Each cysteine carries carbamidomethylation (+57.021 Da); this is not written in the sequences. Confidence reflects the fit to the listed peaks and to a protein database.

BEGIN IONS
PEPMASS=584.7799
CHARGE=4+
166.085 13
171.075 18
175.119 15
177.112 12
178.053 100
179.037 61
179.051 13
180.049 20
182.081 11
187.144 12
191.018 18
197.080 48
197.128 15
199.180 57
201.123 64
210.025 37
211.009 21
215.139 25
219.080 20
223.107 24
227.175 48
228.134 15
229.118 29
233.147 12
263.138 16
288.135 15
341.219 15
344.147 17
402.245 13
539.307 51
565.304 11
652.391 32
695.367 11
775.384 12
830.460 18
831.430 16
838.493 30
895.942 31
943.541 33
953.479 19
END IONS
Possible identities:
#1 VEDMAELTCLNEASVLHNLR + a sodium ion in place of a proton (+21.982 Da) (site open), 0.40
Precursor neutral mass: 2335.090 Da
Assigned peaks:
- 175.119: y1
- 402.245: y3
- 539.307: y4
- 652.391: y5
- 838.493: y7
- 831.430: y14++
- 895.942: y15++
- 229.118: b2
- 344.147: b3
- 201.123: a2

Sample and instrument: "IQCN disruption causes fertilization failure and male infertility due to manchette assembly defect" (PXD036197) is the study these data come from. Organism: Mus musculus. Sample details: strain: C57BL/6J; material: testis; time: 8 weeks of age; extract: calmodulin immunoprecipitation eluate. The sample was digested using trypsin. Instrument = Q Exactive HF. Processing: isotope clusters collapsed and converted to charge 1; other peaks left as measured.